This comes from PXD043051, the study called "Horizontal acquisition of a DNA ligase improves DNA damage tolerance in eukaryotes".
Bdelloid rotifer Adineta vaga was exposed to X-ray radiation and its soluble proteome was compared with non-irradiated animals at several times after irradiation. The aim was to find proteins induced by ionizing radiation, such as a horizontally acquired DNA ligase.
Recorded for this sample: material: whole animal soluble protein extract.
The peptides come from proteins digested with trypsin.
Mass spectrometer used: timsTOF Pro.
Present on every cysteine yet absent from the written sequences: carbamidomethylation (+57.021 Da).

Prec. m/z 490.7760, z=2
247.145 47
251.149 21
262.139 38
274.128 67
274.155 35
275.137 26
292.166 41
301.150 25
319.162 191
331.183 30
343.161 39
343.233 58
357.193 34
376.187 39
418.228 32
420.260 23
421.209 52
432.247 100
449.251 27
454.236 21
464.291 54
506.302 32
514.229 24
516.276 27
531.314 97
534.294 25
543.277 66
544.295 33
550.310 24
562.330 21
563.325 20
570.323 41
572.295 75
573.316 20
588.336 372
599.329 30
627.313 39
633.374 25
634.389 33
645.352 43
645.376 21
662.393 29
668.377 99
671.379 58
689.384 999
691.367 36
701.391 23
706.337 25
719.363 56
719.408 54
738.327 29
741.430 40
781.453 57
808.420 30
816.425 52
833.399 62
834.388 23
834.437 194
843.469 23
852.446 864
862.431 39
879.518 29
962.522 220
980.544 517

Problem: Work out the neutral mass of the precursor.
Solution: Take the m/z, subtract 1.00728, multiply what remains by 2, and you get 979.537 Da.

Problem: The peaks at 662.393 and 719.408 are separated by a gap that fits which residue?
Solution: Gap of 57.015 observed, consistent with residue mass 57.021 for glycine (G).

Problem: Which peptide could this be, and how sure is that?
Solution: KYTVGLGDK 0.95

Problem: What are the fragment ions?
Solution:
689.384,y7
852.446,y8
980.544,precursor
588.336,y6
834.437,b8
319.162,y3
432.247,y4
671.379,y7-H2O
719.408,b7
421.209,internal-YTVG
816.425,b8-H2O
292.166,b2
570.323,y6-H2O
376.187,b3-NH3
343.161,internal-GLGD
262.139,y2
274.155,b2-H2O
634.389,a6
662.393,b6
275.137,b2-NH3
301.150,y3-H2O

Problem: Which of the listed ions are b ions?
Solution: b2, b6, b7 and b8.